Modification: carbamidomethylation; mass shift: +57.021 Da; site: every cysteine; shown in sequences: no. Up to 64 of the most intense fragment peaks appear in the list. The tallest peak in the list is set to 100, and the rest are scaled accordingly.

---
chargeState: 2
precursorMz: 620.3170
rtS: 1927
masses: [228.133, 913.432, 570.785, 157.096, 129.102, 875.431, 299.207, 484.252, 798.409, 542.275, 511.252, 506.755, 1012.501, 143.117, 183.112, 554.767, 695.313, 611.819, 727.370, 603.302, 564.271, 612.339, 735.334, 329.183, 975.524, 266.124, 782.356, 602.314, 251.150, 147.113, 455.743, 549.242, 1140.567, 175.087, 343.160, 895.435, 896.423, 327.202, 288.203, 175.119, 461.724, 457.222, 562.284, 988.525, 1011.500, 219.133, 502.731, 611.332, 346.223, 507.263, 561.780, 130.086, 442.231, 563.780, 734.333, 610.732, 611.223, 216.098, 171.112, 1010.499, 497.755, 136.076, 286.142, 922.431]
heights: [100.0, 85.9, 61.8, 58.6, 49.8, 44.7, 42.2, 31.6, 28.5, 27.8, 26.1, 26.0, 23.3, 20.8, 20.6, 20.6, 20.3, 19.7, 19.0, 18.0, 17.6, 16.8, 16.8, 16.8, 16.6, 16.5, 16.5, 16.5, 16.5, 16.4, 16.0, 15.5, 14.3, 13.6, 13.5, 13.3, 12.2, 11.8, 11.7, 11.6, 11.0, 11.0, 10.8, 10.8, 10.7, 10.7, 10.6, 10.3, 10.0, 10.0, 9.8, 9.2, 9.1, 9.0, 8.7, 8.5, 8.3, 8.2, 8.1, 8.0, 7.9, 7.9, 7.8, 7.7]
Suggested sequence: VGAVDADKHQSL [confident, 99%]
Modified residues: none
Chemical formula: C52H86N16O19
Monoisotopic mass: 1238.6255 Da
Explained intensity: 68%
Bonds covered: 10 of 11
Taxon: Cricetulus griseus
Neutral mass: 1238.619 Da
Ions assigned:
a2 129.102
int AV-CO 143.117
b2 157.096
int AV 171.112
int QS 216.098
y2 219.133
b3 228.133
int HQ 266.124
a4 299.207
b4 327.202
y3-H2O 329.183
int GAVD 343.160
b5 442.231
y8^2+ 457.222
y4 484.252
y9-H2O^2+ 497.755
y9^2+ 506.755
b10^2+ 511.252
y10^2+ 542.275
b11^2+ 554.767
y11-H2O^2+ 561.780
y11-H2O^2+ iso1 562.284
y11^2+ 570.785
y5 612.339
y6 727.370
y7 798.409
b9-H2O 875.431
y8-H2O 895.435
y8-NH3 896.423
y8 913.432
y9 1012.501
y11 1140.567

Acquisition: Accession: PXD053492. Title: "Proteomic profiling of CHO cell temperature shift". Sample organism: Cricetulus griseus. Sample conditions: strain: CHO-K1 (monoclonal antibody producing); material: cells; medium: SFM-II; treatment: temperature shift to 31 °C. Digestion was done with trypsin. Tandem mass spectra were obtained on Orbitrap Eclipse by means of HCD fragmentation.